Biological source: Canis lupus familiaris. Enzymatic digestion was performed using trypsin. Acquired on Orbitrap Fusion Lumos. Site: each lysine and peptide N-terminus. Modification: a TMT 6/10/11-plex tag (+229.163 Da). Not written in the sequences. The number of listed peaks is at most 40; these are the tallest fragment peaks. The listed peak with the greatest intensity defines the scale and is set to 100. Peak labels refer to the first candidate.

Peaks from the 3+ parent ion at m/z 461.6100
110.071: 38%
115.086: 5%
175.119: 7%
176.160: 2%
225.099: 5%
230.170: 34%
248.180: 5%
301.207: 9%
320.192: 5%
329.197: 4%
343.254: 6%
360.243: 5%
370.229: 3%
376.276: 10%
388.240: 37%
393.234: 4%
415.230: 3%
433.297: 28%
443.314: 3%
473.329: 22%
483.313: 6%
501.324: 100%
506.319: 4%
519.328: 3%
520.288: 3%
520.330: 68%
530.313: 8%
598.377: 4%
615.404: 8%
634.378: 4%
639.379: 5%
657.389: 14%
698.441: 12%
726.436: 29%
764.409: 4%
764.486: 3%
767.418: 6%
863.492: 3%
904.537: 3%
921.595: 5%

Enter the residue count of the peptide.
Its length is 9 residues.

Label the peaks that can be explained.
Imm-H	110.071
internal HS	225.099
whole tag	230.170
b1	301.207
y4-H2O²⁺	320.192
y4²⁺	329.197
a2	360.243
b2-H2O	370.229
y1	376.276
b2	388.240
y2	433.297
a3	473.329
b3-H2O	483.313
b3	501.324
y3	520.330
b4	598.377
y4-H2O	639.379
y4	657.389
a5	698.441
b5	726.436
b6	863.492

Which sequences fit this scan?
ASLPQHSGK
Estimated probability: 0.99
Other contenders: none